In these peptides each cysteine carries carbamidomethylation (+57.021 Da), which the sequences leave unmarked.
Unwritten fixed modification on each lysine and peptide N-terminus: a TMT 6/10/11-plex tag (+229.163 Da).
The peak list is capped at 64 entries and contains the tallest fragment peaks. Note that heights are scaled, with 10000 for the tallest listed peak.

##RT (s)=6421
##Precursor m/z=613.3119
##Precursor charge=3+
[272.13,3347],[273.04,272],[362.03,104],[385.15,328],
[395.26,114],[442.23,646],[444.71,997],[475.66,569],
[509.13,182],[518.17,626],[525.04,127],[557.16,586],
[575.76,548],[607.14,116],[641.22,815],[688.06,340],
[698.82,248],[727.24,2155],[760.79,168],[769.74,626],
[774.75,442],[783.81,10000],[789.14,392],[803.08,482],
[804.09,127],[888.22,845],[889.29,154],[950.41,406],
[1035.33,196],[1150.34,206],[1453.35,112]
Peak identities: 783.81 -> b12 2+, 272.13 -> y2, 727.24 -> b11 2+, 444.71 -> b6 2+, 888.22 -> b6, 641.22 -> b9 2+, 442.23 -> y4, 518.17 -> b7 2+, 557.16 -> y5, 475.66 -> y8 2+, 575.76 -> b8 2+, 803.08 -> y7, 774.75 -> b12-H2O 2+, 950.41 -> y8, 789.14 -> b5, 688.06 -> y6, 385.15 -> y3, 698.82 -> b10 2+, 1150.34 -> b8, 1035.33 -> b7, 889.29 -> b6 13C, 804.09 -> y7 13C, 1453.35 -> b11
Best hit: LTSEEVFDMDGIPR
Probability correct: 0.99
Calculated mass: 1836.9131 Da
Explained intensity: 94%
Bond coverage: 8 of 13
Protein match: Serine/threonine-protein phosphatase 2B catalytic subunit beta isoform (Ppp3cb, P48453)
Measured neutral mass: 1836.914 Da
Residues whose order the peaks leave open: L1-E5, P13-R14

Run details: The sample derives from Mus musculus. enzyme=trypsin. Precursors were fragmented using CID. Fragment masses are of low resolution, good to about 0.5 m/z.